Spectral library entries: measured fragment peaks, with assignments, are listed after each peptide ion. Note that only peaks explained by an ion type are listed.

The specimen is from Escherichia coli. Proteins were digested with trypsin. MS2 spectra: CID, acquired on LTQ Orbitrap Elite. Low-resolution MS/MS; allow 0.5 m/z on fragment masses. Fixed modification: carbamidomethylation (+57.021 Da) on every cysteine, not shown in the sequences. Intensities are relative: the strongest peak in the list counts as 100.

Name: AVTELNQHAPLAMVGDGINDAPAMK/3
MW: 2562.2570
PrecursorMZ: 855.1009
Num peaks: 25
349.19 6 y3
446.20 100 y4
623.37 5 b12^2+
632.36 16 y6
633.50 5 y6 iso1
659.85 5 y13^2+
688.98 14 b13^2+
738.70 12 b14^2+
746.51 46 y7
747.42 18 y7 iso1
824.29 12 b16^2+
909.89 9 b18^2+
916.58 22 y9
917.54 8 y9 iso1
964.52 5 b9
1024.01 9 b20^2+
1031.39 13 y10
1059.41 20 b21^2+
1071.60 6 y11-17
1088.60 52 y11
1089.50 21 y11 iso1
1174.70 8 b11
1175.59 8 b11 iso1
1187.75 11 y12
1245.70 19 b12
Conf.: very strong, 99%

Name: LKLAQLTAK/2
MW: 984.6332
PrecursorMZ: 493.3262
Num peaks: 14
147.17 6 y1
214.07 6 a2
218.18 8 y2
242.03 61 b2
319.12 8 y3
337.16 7 b3-18
355.22 12 b3
408.22 6 b4-18
432.27 8 y4
560.28 6 y5
631.28 28 y6
632.38 7 y6 iso1
744.33 100 y7
745.51 37 y7 iso1
Conf.: very strong, 99%

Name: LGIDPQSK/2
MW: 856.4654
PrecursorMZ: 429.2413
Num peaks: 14
143.09 10 a2
171.09 33 b2
233.98 9 y2
344.27 15 y6^2+
399.08 68 b4
400.25 10 b4 iso1
459.14 100 y4
460.06 16 y4 iso1
496.17 23 b5
574.14 78 y5
575.02 18 y5 iso1
687.27 51 y6
688.23 9 y6 iso1
744.23 43 y7
Conf.: very strong, 99%

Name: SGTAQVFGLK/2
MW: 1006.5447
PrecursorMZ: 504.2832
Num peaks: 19
147.09 3 y1
218.04 1 a3
227.96 6 b3-18
245.95 7 b3
299.03 9 b4-18
317.12 14 y3 or b4
427.09 4 b5-18
445.16 3 b5
464.23 17 y4
465.32 3 y4 iso1
495.35 100 parent-18^2+
516.22 3 a6
544.14 5 b6
563.27 11 y5
564.44 4 y5 iso1
691.31 20 y6 or b7
762.39 12 y7
763.35 5 y7 iso1
861.33 3 b9
Conf.: very strong, 99%